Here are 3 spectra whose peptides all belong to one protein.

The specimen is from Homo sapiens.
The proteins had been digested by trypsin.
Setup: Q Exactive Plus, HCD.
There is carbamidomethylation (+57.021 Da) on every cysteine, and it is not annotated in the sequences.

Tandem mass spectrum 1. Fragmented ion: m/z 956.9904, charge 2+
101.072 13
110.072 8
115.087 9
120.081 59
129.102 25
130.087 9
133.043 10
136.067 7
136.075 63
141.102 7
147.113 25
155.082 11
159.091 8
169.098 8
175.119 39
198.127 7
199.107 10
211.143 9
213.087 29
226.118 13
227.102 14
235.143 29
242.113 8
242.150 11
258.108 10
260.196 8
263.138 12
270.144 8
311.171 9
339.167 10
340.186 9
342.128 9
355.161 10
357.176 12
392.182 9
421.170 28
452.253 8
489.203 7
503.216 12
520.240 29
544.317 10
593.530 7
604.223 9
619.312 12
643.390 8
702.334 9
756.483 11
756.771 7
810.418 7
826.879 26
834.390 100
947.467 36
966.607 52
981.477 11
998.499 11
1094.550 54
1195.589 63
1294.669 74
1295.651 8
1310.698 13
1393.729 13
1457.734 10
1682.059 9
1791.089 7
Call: VYEQVVTFLPAYACPR 0.90
Peaks accounted for: [(101.072, "imm. Q"), (120.081, "imm. F"), (133.043, "imm. C(cam)"), (136.075, "imm. Y"), (141.102, "PA-CO internal"), (169.098, "PA internal"), (175.119, "y_1"), (211.143, "LP internal"), (235.143, "a_2"), (258.108, "EQ internal"), (263.138, "b_2"), (339.167, "EQV-H2O internal"), (357.176, "EQV internal"), (392.182, "b_3"), (421.170, "YEQ internal"), (503.216, "b_4-NH3"), (520.240, "b_4"), (619.312, "b_5"), (834.390, "y_7"), (947.467, "y_8"), (1094.550, "y_9"), (1195.589, "y_10"), (1294.669, "y_11"), (1393.729, "y_12")]

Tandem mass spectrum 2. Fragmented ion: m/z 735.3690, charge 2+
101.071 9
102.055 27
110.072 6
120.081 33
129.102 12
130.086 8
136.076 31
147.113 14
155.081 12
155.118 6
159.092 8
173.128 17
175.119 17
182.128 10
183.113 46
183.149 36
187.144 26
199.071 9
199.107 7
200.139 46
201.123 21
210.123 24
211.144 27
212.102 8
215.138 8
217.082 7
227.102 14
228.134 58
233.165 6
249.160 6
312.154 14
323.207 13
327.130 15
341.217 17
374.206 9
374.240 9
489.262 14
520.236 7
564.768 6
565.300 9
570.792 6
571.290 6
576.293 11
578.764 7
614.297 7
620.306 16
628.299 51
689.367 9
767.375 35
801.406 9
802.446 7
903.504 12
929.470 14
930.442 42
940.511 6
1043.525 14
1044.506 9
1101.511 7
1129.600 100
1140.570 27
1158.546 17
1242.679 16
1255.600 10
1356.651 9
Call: ISEPLYFMDNLK 0.99
Peaks accounted for: [(102.055, "imm. E"), (120.081, "imm. F"), (129.102, "y_1-H2O"), (130.086, "y_1-NH3"), (136.076, "imm. Y"), (147.113, "y_1"), (173.128, "a_2"), (183.113, "b_2-H2O"), (201.123, "b_2"), (312.154, "b_3-H2O"), (374.206, "PLY internal"), (374.240, "y_3"), (489.262, "y_4"), (570.792, "y_9++"), (571.290, "y_9++ M+1"), (620.306, "y_5"), (767.375, "y_6"), (930.442, "y_7"), (1043.525, "y_8"), (1140.570, "y_9"), (1356.651, "y_11")]

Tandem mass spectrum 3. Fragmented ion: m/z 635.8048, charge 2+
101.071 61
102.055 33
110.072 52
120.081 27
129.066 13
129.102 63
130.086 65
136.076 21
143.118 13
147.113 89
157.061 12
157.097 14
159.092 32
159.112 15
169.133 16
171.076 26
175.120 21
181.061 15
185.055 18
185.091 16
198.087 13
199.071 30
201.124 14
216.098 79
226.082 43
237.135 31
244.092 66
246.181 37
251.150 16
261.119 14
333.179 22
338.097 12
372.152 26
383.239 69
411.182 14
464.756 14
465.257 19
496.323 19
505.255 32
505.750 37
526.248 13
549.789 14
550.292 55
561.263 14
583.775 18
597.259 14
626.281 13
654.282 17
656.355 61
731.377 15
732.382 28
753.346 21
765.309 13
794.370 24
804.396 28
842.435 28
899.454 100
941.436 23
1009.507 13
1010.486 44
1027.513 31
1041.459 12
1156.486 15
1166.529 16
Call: NEQGWCIHVK 0.99
Peaks accounted for: [(101.071, "imm. Q"), (102.055, "imm. E"), (110.072, "imm. H"), (129.102, "y_1-H2O"), (130.086, "y_1-NH3"), (147.113, "y_1"), (159.092, "imm. W"), (216.098, "a_2"), (226.082, "b_2-H2O"), (237.135, "HV internal"), (244.092, "b_2"), (246.181, "y_2"), (251.150, "IH internal"), (372.152, "b_3"), (383.239, "y_3"), (411.182, "CIH internal"), (496.323, "y_4"), (505.750, "y_8-NH3++"), (597.259, "WCIH internal"), (656.355, "y_5"), (842.435, "y_6"), (899.454, "y_7"), (1010.486, "y_8-NH3"), (1027.513, "y_8")]

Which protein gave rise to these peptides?
Long-chain fatty acid transport protein 6 (SLC27A6, Q9Y2P4).

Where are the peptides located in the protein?
NEQGWCIHVK (408-417), VYEQVVTFLPAYACPR (541-556), ISEPLYFMDNLK (587-598).

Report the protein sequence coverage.
38 of 619 residues (6%).